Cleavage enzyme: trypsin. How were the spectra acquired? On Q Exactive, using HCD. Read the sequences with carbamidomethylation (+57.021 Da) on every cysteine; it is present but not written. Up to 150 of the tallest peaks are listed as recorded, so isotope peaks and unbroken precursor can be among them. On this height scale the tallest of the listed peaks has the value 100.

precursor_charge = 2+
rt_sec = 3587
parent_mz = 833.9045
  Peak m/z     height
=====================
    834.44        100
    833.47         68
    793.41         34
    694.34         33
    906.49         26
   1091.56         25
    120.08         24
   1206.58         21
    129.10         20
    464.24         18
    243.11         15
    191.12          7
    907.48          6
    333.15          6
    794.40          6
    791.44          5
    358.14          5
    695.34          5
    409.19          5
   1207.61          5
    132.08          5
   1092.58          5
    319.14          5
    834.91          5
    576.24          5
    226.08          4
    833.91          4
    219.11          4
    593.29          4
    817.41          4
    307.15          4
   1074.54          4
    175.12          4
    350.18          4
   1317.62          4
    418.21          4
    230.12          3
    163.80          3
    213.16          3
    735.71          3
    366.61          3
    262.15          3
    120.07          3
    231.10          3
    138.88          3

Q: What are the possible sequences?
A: FANQDGQIVTETTSR [confident, 99%]

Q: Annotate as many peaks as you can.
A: 175.12 (y1), 262.15 (y2), 464.24 (y4), 593.29 (y5), 694.34 (y6), 793.41 (y7), 906.49 (y8), 1091.56 (y10), 1206.58 (y11), 219.11 (b2), 333.15 (b3), 576.24 (b5), 1074.54 (y10-NH3), 1317.62 (y12-NH3), 191.12 (a2), 833.91 (precursor 2+), 213.16 (internal IV), 231.10 (internal TE), 243.11 (internal NQ), 358.14 (internal NQD), 120.08 (imm(F)), 695.34 (y6 13C), 794.40 (y7 13C), 907.48 (y8 13C)